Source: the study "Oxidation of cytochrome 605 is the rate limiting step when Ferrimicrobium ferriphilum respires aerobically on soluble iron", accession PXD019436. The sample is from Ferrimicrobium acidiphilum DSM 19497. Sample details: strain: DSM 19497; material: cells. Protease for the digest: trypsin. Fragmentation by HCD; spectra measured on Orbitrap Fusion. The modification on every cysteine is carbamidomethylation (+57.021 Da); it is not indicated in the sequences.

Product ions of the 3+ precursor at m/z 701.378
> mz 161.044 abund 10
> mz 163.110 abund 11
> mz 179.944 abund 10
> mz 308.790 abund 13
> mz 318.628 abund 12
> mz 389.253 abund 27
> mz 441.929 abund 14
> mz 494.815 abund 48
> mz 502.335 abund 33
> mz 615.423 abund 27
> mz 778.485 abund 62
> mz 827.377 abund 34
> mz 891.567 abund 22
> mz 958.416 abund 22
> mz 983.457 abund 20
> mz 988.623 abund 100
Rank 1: GVPVSLDGEEMPLYLLITR
Reliability: 0.90
Formula: C95H156N22O29S
Monoisotopic mass: 2101.1129 Da
Observed mass: 2101.112 Da
Fragment assignments: y3 at 389.253; y8++ at 494.815; y4 at 502.335; y5 at 615.423; y6 at 778.485; y7 at 891.567; b10 at 983.457; y8 at 988.623